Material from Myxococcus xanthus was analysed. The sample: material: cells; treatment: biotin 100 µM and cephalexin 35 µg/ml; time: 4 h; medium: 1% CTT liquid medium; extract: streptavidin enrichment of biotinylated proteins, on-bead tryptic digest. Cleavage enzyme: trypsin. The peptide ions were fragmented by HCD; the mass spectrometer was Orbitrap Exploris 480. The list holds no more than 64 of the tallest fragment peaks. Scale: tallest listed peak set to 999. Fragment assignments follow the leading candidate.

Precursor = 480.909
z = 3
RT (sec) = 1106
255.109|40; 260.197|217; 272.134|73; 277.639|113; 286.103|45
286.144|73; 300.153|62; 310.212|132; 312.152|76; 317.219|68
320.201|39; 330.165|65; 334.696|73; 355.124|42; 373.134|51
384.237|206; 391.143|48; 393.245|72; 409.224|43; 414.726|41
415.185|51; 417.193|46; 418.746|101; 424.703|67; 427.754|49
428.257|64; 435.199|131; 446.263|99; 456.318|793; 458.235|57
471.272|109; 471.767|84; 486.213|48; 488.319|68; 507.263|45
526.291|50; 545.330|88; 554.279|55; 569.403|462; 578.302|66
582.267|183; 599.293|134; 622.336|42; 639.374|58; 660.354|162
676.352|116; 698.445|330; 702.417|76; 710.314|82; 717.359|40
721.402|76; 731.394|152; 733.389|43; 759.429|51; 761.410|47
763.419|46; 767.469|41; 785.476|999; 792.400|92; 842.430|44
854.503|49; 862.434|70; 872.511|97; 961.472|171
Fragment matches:
- 582.267: b4
- 660.354: y6
- 731.394: y7
- 435.199: b3
- 446.263: y4
- 545.330: y5
- 710.314: b5
- 272.134: b2
- 317.219: y3
- 428.257: y4-18
- 417.193: b3-18
- 842.430: y8-17
- 255.109: b2-17
Proposed sequence: DRYFQADVEAVK [0.99]
Chemical formula: C64H97N17O21; Calculated monoisotopic mass: 1439.7045 Da; Explained intensity: 17%; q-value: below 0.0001; Source protein: Inosine-5'-monophosphate dehydrogenase (guaB, A0AAE6G7N4); Species: Myxococcus xanthus; Precursor neutral mass: 1439.705 Da; Order not shown by the fragments: D1-R2, A10-K12
Likely also present: SSSELPVLK (2+), giving y2 260.197, b4 391.143, y4 456.318, y5 569.403, y6 698.445, y7 785.476, y8 872.511